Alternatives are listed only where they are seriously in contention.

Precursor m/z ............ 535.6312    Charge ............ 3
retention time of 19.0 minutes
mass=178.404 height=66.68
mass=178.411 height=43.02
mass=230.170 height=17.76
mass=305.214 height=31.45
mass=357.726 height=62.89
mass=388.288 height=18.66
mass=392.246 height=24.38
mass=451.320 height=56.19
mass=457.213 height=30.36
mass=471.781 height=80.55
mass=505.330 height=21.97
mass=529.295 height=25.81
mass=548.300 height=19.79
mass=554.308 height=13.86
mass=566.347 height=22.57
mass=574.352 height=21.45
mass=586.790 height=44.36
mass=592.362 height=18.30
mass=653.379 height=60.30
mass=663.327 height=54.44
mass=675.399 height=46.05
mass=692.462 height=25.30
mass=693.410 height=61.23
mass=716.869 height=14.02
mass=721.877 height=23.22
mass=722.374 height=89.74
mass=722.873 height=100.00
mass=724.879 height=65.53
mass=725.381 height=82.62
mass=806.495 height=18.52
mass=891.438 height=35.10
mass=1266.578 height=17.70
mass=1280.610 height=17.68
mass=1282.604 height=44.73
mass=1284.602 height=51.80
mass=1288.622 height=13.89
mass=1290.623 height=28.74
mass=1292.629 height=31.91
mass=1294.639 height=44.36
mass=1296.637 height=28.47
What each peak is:
- y1 +K[TMTpro], 451.320
- y3 +LQ, 692.462
- y5^2 +ID[Cation:Na], 471.781
- y6^2 +D, 529.295
- b2 +[TMTpro]-QD, 548.300
- b3 +D, 663.327
- intact tag, 305.214
Leading candidate: [TMTpro]-QDDIDLQK[TMTpro] with a sodium ion in place of a proton (+21.982 Da) (unlocalised)
Confidence in the match: 0.90
Alternatives: n/a
Species: Homo sapiens

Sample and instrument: Sample species: Homo sapiens. Enzymatic digestion was performed using trypsin. These are HCD spectra acquired on Orbitrap Fusion Lumos.